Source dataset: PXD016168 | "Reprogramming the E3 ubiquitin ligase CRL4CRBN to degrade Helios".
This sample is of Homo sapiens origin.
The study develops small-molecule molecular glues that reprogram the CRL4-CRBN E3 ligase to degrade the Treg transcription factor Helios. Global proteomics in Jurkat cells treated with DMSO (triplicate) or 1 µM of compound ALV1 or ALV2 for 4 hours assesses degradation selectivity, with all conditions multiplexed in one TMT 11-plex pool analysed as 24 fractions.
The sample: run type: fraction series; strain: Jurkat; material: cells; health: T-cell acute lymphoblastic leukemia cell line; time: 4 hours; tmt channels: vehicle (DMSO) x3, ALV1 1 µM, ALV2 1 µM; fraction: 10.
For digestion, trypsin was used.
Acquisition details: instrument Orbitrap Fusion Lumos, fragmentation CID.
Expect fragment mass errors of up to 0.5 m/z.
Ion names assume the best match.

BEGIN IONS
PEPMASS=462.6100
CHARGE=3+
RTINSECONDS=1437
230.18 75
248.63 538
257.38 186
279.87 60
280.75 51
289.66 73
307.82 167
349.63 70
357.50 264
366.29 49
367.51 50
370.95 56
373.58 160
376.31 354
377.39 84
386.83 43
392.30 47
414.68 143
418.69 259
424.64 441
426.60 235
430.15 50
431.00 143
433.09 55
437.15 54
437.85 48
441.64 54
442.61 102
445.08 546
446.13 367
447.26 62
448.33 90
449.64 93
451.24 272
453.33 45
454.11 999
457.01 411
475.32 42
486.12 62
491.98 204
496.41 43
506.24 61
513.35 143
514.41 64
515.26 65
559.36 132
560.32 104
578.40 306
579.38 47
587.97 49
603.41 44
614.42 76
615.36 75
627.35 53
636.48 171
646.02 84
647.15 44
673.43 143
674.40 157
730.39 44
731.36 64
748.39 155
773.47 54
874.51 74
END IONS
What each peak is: 257.38 y2++, 307.82 y3++, 357.50 y4++ or y7+++, 376.31 y1, 377.39 y1 13C, 386.83 b5++, 414.68 y5++, 445.08 b2, 457.01 precursor-H2O+++, 513.35 y2, 514.41 y2 13C, 614.42 y3, 673.43 b4
Peptide: [+229.1629]-SQLDVTHK[+229.1629] (99%)
Theoretical neutral mass: 1384.8080 Da
Precursor error: +0.1 ppm
Share of listed intensity explained: 28%
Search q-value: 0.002
Taxon: Homo sapiens
Measured neutral mass: 1384.808 Da
Residues the ladder does not order: S1-Q2